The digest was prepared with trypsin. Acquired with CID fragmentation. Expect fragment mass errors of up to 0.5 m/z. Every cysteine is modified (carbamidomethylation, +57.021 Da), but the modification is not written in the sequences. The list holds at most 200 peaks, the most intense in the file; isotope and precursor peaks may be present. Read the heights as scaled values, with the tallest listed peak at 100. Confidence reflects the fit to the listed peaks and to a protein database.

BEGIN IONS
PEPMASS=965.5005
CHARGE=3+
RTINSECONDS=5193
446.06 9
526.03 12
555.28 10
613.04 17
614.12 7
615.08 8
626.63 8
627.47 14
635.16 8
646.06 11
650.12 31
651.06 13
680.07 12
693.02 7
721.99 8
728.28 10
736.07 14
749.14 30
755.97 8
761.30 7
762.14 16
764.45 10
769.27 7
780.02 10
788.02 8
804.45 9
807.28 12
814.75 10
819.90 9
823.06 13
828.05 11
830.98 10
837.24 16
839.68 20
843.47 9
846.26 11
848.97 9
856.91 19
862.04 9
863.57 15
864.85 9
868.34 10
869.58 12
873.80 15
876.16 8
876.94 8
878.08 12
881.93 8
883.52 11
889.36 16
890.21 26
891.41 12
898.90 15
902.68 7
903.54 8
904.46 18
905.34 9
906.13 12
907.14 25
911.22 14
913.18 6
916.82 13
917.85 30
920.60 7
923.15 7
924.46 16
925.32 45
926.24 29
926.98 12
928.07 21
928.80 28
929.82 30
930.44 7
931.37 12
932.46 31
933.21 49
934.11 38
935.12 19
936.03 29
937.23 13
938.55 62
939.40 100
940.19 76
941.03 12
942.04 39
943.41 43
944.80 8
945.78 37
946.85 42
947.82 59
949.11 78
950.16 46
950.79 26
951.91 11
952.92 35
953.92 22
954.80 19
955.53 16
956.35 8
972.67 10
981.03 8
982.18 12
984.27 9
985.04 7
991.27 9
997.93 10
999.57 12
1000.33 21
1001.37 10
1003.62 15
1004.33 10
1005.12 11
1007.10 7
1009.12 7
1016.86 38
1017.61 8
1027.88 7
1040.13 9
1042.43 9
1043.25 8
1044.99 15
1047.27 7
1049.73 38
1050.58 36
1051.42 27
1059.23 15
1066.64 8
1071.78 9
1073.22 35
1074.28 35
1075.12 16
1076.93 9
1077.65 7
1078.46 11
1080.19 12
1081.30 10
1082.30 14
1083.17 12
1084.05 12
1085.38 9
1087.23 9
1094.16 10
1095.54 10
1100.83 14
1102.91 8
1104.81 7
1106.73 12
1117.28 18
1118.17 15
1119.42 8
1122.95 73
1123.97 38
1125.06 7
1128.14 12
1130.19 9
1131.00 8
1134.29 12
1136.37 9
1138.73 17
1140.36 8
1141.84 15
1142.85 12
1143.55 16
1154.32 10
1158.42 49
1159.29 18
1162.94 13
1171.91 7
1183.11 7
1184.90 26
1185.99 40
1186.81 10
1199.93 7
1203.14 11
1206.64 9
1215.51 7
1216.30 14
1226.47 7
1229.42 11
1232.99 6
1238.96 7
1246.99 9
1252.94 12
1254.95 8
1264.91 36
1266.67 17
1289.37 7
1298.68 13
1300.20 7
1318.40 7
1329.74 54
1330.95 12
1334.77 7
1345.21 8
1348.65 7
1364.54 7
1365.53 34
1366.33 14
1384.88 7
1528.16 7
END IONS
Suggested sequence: AGVAGAVPIPSDEEGKEAVIAALVANVEAM[Oxidation]
Estimated probability: 0.90
Modified residues: oxidation on M30
Chemical formula: C125H208N32O44S
Share of listed intensity explained: 13%
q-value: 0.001
Explained peaks:
- y6, 650.12
- y6+i, 651.06
- y7, 749.14
- b17(2+), 804.45
- b11, 920.60
- y18(2+), 930.44
- y9, 933.21
- b20(2+), 945.78
- b22(2+), 1016.86
- y21(2+), 1080.19
- b24(2+), 1122.95
- b25(2+), 1158.42
- y26(2+), 1298.68
- b28(2+), 1329.74
- b29(2+), 1365.53